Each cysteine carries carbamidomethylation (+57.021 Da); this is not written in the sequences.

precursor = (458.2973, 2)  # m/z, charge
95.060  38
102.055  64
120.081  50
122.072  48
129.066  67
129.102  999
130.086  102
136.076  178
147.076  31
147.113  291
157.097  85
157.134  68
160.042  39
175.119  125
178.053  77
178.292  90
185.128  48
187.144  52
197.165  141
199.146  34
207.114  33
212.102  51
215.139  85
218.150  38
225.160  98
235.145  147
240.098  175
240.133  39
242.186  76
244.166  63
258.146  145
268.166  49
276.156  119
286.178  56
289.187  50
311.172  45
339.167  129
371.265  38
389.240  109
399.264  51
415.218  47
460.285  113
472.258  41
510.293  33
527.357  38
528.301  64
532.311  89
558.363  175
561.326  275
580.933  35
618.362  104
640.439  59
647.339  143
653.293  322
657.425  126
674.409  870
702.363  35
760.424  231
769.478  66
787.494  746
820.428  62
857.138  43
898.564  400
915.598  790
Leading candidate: KLLTALEK
Chance of being right: 99%
Precursor mass error: -0.0 ppm; Share of listed intensity explained: 47%; Cleavages seen: 6 of 7; Observed mass: 914.580 Da
Peak labels: 102.055 is immonium E; 129.102 is y1-H2O; 130.086 is y1-NH3; 147.113 is y1; 225.160 is b2-NH3; 242.186 is b2; 258.146 is y2-H2O; 268.166 is internal LTA-H2O; 276.156 is y2; 286.178 is internal LTA; 389.240 is y3; 399.264 is internal LLTA; 415.218 is internal TALE; 527.357 is b5; 561.326 is y5; 640.439 is b6; 674.409 is y6; 769.478 is b7; 787.494 is y7

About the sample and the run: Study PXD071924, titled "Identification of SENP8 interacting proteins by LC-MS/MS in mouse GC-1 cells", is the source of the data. Source species: Mus musculus. Recorded for this sample: strain: GC-1 spermatogonial cell line; material: cell lysate; genotype: Flag-SENP8 overexpression; extract: anti-Flag immunoprecipitation, in-gel digest. The peptides result from digestion with trypsin. Mass spectrometer used: Orbitrap Fusion Lumos. Fragment peaks have been charge-reduced to 1+ wherever their charge could be determined.